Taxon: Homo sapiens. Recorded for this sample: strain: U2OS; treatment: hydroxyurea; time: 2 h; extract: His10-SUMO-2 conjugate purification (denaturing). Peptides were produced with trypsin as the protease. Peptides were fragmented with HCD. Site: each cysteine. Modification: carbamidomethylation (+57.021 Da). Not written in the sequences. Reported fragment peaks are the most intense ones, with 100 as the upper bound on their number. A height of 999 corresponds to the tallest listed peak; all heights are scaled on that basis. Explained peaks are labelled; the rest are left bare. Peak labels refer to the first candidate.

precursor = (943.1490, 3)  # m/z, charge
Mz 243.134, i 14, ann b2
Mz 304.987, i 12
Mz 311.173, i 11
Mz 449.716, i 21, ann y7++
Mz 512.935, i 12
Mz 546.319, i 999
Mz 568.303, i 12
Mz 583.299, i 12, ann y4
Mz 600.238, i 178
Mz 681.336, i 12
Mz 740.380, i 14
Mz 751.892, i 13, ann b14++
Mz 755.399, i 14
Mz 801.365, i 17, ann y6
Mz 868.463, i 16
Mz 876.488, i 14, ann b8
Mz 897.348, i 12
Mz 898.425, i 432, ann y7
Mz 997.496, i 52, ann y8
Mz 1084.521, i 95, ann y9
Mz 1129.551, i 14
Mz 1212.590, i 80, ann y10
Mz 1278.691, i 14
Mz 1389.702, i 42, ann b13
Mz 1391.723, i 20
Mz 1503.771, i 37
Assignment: LESFSALKPEASELLQSVPSMFNFR
Match probability: 0.90
Next best: none
Mods: none
Elemental formula: C128H199N31O39S
Precursor error: -0.4 ppm
From protein: Histone-lysine N-methyltransferase MECOM (MECOM, Q03112)
Taxon: Homo sapiens